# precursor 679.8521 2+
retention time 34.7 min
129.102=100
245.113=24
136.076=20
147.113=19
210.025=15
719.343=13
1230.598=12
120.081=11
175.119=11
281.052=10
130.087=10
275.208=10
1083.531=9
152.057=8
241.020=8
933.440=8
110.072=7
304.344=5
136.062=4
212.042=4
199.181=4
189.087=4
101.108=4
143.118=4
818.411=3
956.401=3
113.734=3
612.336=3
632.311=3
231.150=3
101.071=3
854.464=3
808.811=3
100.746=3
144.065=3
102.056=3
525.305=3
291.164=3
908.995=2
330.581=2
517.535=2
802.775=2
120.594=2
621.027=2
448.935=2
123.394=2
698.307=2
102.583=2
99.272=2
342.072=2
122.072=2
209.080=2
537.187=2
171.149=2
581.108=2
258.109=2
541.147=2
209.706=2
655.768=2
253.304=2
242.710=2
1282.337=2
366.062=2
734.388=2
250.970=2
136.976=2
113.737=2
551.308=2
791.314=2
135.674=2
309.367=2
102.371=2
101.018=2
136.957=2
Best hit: KFNDLESSYKK
Estimated probability: 99%
Modifications: none; Molecular formula: C61H95N15O20; Explained intensity: 47%; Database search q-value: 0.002
Annotated peaks: a1 (101.11) | imm E (102.06) | imm F (120.08) | y1-H2O (129.10) | y1-NH3 (130.09) | imm Y (136.08) | y1 (147.11) | y2 (275.21) | y4 (525.31) | y5 (612.34) | y7 (854.46) | y9 (1083.53) | y10 (1230.60)

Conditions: Protein cleavage by trypsin. These spectra were measured on Q Exactive.